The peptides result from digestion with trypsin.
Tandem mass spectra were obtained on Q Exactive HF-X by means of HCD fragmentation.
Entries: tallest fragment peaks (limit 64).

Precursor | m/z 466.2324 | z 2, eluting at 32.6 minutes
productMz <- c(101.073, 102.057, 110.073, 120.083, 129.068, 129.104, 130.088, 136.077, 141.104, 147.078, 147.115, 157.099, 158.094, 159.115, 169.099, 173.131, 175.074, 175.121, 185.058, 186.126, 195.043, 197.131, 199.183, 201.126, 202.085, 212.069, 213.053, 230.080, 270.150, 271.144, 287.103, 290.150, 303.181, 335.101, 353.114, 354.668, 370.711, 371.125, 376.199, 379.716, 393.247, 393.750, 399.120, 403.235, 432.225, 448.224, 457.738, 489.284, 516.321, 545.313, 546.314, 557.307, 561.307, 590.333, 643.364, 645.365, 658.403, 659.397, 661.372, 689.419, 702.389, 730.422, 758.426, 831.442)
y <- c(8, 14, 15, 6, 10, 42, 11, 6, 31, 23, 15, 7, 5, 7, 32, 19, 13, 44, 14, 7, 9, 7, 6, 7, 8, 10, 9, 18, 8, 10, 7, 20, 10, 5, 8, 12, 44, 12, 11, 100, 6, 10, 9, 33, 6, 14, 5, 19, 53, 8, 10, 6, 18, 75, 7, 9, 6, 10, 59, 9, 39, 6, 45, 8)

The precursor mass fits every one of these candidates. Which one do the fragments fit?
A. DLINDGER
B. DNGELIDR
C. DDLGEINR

Option B: DNGELIDR.

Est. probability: 0.85
Alternative assignments: DNGELLDR 0.15
Assignments, assuming the first: 175.121 is y1 | 290.150 is y2 | 403.235 is y3 | 516.321 is y4 | 645.365 is y5 | 702.389 is y6 | 230.080 is b2 | 287.103 is b3 | 158.094 is y1-NH3 | 212.069 is b2-H2O | 213.053 is b2-NH3 | 399.120 is b4-NH3 | 202.085 is a2 | 102.057 is E immonium
Another precursor seems to contribute: VGNVLSADR (2+, m/z 465.76): 157.099 is b2 | 271.144 is b3 | 448.224 is y4 | 561.307 is y5 | 831.442 is y8